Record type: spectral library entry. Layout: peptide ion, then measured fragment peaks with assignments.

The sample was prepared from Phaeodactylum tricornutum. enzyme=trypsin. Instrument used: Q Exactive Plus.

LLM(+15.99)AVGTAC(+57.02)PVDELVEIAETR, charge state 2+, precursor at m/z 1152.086
159.1125 9
175.1186 18 y1
187.1073 6
191.0838 4 internal-M(+15.99)A-CO
201.1228 6
212.1030 7 internal-GTA-H2O
219.0794 17 internal-M(+15.99)A
227.1746 10 b2
230.1128 10 internal-GTA
276.1659 21 y2
318.1476 14 internal-M(+15.99)AV
332.1637 12 internal-LM(+15.99)A
360.1567 11
367.2314 6
374.2100 27 b3
431.2317 13 internal-LM(+15.99)AV
445.2469 34 b4
476.2458 23 y4
480.3166 7 b5-CH4SO
516.3221 12 a5
544.3170 14 b5
589.3322 17 y5
601.3333 8 b6
718.3731 20 y6
755.4120 6 b8-H2O
817.4388 12 y7
930.5146 8 y8
1059.5720 24 y9
1098.0878 7
1174.5930 11 y10
1370.7141 70 y12
1513.7261 8 y13-NH3
1530.7449 62 y13
1601.7795 35 y14
1702.8226 23 y15
1741.8427 13 y16-H2O
1742.8248 8 y16-NH3
1759.8525 100 y16
1858.9294 16 y17
1929.9398 12 y18
Estimated confidence: very high

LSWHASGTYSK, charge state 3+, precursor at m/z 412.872
86.0966 84 imm. L/I
98.0963 5
102.0549 8
110.0711 26 imm. H
120.0804 100
129.1017 27 y1-H2O
130.0857 13 y1-NH3
132.0801 3
136.0750 33 imm. Y
143.1172 24
147.1120 19 y1
159.0908 4 imm. W
173.1275 4 a2
175.1182 7
186.0906 4
193.0959 4
204.1331 4
209.1028 5 internal-HA
215.1380 5
234.1434 8 y2
246.1227 7
248.1592 6
249.1220 19
264.1086 4
268.1377 4
277.1170 6
324.1437 3 internal-WH
411.1757 8 internal-SWH
424.2234 4
425.7043 13 y8^2
448.7666 17
457.2372 3
480.7658 10
504.2812 4
513.2883 9
545.2856 5
566.3391 4
642.3051 7 y6
713.3422 11 y7
850.3988 5 y8
Estimated confidence: very high

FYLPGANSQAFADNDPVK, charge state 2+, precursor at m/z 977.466
136.0748 46 imm. Y
147.1116 20 y1
155.0802 19 internal-PG
169.1323 12 internal-PV-CO
175.1182 14
197.1270 10 internal-PV
226.1170 18 internal-PGA
283.1420 100 a2
295.1373 8
311.1368 89 b2
340.1566 20 internal-PGAN
343.2316 61 y3
427.1907 10 internal-PGANS
444.2198 8
555.2509 10 internal-PGANSQ
572.3020 33 y5
609.2617 8
626.2847 10
687.3271 17 y6
756.8524 8 y15-H2O^2
757.3473 14 y15-NH3^2
758.3581 31 y7
765.8559 60 y15^2
822.3949 10 y16^2
905.4319 32 y8
911.4990 15
912.4932 16
959.4141 16
1104.5205 8 y10
1105.5292 8 y10 M+1
1171.4646 9
1188.4795 26
1191.5526 21 y11
1305.5922 15 y12
1306.6171 10
1349.7512 11
1350.7452 19
1433.6528 12 y14
1514.6797 9
1530.7097 45 y15
Estimated confidence: high